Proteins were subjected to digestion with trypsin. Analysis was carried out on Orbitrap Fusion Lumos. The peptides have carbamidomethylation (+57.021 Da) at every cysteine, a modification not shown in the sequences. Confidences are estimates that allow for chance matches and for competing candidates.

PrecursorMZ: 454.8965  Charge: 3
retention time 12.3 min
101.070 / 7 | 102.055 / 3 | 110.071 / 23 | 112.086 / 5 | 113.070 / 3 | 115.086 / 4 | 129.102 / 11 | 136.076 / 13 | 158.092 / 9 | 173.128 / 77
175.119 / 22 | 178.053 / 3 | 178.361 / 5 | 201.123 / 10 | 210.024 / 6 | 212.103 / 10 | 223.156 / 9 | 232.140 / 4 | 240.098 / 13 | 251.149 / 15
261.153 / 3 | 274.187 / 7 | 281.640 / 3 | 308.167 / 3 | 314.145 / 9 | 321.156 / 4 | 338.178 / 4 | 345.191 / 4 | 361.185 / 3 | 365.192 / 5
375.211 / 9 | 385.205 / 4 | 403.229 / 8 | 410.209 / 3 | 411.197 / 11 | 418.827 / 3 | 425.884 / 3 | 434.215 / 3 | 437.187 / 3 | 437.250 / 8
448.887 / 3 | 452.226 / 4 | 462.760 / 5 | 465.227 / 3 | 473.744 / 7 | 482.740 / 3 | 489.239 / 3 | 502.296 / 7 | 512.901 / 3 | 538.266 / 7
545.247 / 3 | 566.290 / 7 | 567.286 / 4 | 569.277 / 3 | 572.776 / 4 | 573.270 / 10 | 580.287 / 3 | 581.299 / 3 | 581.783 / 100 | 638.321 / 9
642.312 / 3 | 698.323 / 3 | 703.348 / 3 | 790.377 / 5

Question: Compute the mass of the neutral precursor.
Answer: 1361.668 Da, found by subtracting 1.00728 from the m/z and multiplying the difference by 3.

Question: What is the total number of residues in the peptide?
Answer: Number of residues: 11.

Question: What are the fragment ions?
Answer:
581.783  y9 2+
173.128  a2
110.071  Imm-H
175.119  y1
136.076  Imm-Y
573.270  y9-NH3 2+
201.123  b2
638.321  y10 2+
158.092  y1-NH3
437.250  y3
473.744  y7 2+
538.266  y8 2+
566.290  y4
790.377  y6
112.086  Imm-R-NH3
338.178  y2
321.156  y2-NH3
572.776  y9-H2O 2+
425.884  y10 3+
703.348  y5
465.227  y7-NH3 2+
642.312  b6-H2O
102.055  Imm-E
448.887  p-H2O 3+

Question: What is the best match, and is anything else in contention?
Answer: SLSERSHEVYR
Chance of being right: 0.99